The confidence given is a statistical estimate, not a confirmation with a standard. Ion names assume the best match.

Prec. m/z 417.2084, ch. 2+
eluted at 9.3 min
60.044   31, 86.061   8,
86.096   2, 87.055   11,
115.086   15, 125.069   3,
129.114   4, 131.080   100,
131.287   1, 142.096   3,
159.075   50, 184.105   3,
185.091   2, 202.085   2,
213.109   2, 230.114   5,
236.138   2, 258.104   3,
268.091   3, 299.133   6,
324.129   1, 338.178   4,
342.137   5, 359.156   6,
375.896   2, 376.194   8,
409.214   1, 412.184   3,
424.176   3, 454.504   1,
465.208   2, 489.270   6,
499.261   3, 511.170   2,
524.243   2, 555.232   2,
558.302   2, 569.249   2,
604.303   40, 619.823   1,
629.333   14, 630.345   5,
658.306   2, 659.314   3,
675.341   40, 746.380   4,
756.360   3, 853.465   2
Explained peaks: 60.044 a1, 86.096 Imm-L/I, 87.055 Imm-N, 129.114 Imm-R, 131.080 a2, 159.075 b2, 230.114 b3, 236.138 y4-H2O^2, 338.178 y6^2, 376.194 y3, 489.270 y4, 555.232 b6-NH3, 604.303 y5, 658.306 y6-NH3, 675.341 y6, 746.380 y7
Putative peptide: SAAS[Formyl]LNSR 85%
Molecular formula: C32H56N12O14
Theoretical neutral mass: 832.4039 Da
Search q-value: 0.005
From protein: Serine protease 1 (PRSS1, P00760)
Protein positions: 115-122
Stretches of unproven order: N6-R8

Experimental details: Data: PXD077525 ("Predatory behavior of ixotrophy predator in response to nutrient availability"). The biological material was derived from Saprospira sp. CCB-QB6. Recorded for this sample: strain: CCB-QB6; material: culture supernatant (secreted proteins); medium: low-nutrient; time: 9 h. The protein sample was treated with trypsin for digestion. Spectra were acquired by CID fragmentation; the instrument was 6550 iFunnel Q-TOF LC/MS.